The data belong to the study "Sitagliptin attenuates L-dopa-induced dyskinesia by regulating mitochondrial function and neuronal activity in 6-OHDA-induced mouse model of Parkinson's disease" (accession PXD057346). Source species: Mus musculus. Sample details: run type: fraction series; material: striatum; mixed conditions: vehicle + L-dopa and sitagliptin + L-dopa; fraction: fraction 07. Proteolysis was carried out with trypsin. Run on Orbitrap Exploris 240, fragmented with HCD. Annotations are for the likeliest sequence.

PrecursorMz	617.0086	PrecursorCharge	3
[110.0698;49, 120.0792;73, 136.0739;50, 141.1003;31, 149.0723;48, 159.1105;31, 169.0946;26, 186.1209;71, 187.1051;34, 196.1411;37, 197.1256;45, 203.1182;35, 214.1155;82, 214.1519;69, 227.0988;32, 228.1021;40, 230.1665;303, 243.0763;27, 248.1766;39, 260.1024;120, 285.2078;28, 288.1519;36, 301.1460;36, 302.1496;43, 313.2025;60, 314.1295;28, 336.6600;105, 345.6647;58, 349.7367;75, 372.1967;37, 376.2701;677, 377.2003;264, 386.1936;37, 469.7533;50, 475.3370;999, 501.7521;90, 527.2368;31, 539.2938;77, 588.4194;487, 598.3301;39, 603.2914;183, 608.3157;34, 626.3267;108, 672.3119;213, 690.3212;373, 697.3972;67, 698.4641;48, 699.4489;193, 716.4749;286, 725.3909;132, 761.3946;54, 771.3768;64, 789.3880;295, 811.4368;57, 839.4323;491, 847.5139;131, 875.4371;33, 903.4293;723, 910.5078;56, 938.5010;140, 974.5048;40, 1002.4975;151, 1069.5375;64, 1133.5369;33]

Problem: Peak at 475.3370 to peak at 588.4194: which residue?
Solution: A residue mass of 113.0841, that of leucine or isoleucine (L/I), matches the observed gap of 113.0824.

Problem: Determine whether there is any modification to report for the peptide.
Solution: The answer is yes: a TMT 6/10/11-plex tag on the N-terminus, oxidation on M1 and a TMT 6/10/11-plex tag on K12.

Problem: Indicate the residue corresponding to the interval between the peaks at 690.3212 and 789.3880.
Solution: Observed 99.0668, residue mass 99.0684, matched to valine (V).

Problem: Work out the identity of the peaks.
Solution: internal SV-CO = 159.1105 | internal SV-H2O = 169.0946 | internal VN-CO = 186.1209 | internal SV = 187.1051 | internal VN = 214.1155 | internal PE = 227.0988 | cleaved tag = 230.1665 | internal MQ = 260.1024 | internal SVN = 301.1460 | internal PES = 314.1295 | y1 = 376.2701 | b1 = 377.2003 | y2 = 475.3370 | internal PESVN = 527.2368 | b3-CH4SO = 539.2938 | y3 = 588.4194 | b3 = 603.2914 | b4-CH4SO = 626.3267 | b4-H2O = 672.3119 | b4 = 690.3212 | y4-H2O = 698.4641 | y4-NH3 = 699.4489 | y4 = 716.4749 | b5-CH4SO = 725.3909 | a5 = 761.3946 | b5-H2O = 771.3768 | b5 = 789.3880 | b6-CH4SO = 839.4323 | y5 = 847.5139 | a6 = 875.4371 | b6 = 903.4293 | b7-CH4SO = 938.5010 | a7 = 974.5048 | b7 = 1002.4975 | b8-CH4SO = 1069.5375 | b8 = 1133.5369

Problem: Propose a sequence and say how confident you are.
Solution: (tmt)-M(ox)PESVNVMQIVK(tmt)
Conf.: secure, 99%
Not ruled out: none close

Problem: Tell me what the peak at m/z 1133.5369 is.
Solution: Ion b8 is the peak at m/z 1133.5369: the first 8 residues (MPESVNVM), charge 1+.

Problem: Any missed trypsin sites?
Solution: No, none.

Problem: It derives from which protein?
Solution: Regulatory-associated protein of mTOR (Rptor, Q8K4Q0), residues 1243 to 1254.

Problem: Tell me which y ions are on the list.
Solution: y1, y2, y3, y4 and y5.